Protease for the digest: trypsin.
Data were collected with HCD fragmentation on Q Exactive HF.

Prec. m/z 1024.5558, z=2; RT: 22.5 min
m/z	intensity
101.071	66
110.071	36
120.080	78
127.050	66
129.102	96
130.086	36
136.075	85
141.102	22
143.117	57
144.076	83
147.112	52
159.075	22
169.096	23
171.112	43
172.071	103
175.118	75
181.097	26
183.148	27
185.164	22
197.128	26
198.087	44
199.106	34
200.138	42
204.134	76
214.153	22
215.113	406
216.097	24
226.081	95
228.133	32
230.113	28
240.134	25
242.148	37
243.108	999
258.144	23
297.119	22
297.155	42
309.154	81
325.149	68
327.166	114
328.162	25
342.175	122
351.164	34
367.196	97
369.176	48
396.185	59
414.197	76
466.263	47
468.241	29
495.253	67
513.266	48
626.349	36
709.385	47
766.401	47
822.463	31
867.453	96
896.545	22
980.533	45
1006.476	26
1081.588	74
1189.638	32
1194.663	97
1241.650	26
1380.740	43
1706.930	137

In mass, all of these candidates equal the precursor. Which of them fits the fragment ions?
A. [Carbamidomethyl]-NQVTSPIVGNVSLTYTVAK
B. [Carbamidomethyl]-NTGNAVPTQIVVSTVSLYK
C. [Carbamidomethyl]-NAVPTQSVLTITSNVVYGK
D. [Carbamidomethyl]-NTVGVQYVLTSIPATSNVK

C, [Carbamidomethyl]-NAVPTQSVLTITSNVVYGK. Matching the b and y ions to the spectrum gives 3 for A, 2 for B, 13 for C and 2 for D.

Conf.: 0.90
Matched peaks: y1 = 147.112; y2 = 204.134; y3 = 367.196; y4 = 466.263; y7 = 766.401; y8 = 867.453; y9 = 980.533; y10 = 1081.588; y11 = 1194.663; y16 = 1706.930; b1 = 172.071; b2 = 243.108; b3 = 342.175; y1-18 = 129.102; y1-17 = 130.086; b2-17 = 226.081; b3-17 = 325.149; a1 = 144.076; a2 = 215.113; internal AV-28 = 143.117; internal AV = 171.112; internal PT-18 = 181.097; internal VP = 197.128; internal QS-18 = 198.087; internal PT = 199.106; internal QS = 216.097; internal TQ = 230.113; internal PTQ-18 = 309.154; internal PTQ = 327.166; internal PTQS = 414.197; internal PTQSV = 513.266; internal PTQSVL = 626.349; immonium Q = 101.071; immonium Y = 136.075